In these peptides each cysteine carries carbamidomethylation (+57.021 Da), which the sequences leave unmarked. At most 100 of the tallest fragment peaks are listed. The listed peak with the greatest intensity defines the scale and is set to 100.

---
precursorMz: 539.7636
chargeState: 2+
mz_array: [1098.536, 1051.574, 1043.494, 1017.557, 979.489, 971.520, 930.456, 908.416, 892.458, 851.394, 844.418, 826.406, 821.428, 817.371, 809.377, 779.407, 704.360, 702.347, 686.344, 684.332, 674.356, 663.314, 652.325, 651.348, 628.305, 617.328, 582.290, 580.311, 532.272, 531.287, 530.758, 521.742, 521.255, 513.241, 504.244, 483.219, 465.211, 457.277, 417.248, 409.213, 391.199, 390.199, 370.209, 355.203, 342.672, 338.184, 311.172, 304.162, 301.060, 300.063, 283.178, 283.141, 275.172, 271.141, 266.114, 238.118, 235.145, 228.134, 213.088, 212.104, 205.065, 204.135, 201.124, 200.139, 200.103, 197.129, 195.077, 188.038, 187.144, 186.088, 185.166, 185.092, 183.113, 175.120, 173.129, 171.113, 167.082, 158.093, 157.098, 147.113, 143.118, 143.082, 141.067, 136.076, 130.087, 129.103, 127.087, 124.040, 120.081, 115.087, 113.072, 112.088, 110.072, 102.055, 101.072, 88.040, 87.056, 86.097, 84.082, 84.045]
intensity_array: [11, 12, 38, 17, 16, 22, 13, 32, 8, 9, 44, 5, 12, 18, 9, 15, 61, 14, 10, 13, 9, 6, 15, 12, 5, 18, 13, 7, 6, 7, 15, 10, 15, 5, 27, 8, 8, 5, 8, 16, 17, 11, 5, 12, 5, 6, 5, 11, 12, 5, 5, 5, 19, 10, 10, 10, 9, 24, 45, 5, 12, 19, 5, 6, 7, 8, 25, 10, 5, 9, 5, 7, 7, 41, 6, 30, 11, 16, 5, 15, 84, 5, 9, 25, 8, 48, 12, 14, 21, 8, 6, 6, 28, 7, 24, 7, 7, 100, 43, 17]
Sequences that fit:
- GLGM[+15.9949]SLNDAGK (0.99)
PTMs: oxidation on M4; Chemical formula: C43H75N13O17S; Error: +0.2 ppm; Intensity explained: 41%; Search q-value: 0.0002; Measured neutral mass: 1077.513 Da
Ion assignments:
* 84.082 = Imm-K-NH3
* 86.097 = Imm-L/I
* 87.056 = Imm-N
* 88.040 = Imm-D
* 129.103 = y1-H2O
* 130.087 = y1-NH3
* 143.118 = a2
* 147.113 = y1
* 171.113 = b2
* 200.139 = a3
* 204.135 = y2
* 228.134 = b3
* 275.172 = y3
* 311.172 = b4-CH4SO
* 390.199 = y4
* 504.244 = y5
* 530.758 = prec-H2O^2
* 617.328 = y6
* 686.344 = y7-H2O
* 704.360 = y7
* 844.418 = y9-CH4SO
* 851.394 = y8
* 908.416 = y9

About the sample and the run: Source species: Enterobacter cloacae. Sample conditions: strain: ATCC 23355; material: cell lysate; extract: streptavidin enrichment of click-labelled proteins. Protein cleavage by trypsin. Recorded on Q Exactive Plus. Peaks come from MaxQuant's processed lists, in which most multiply charged fragments are given as 1+.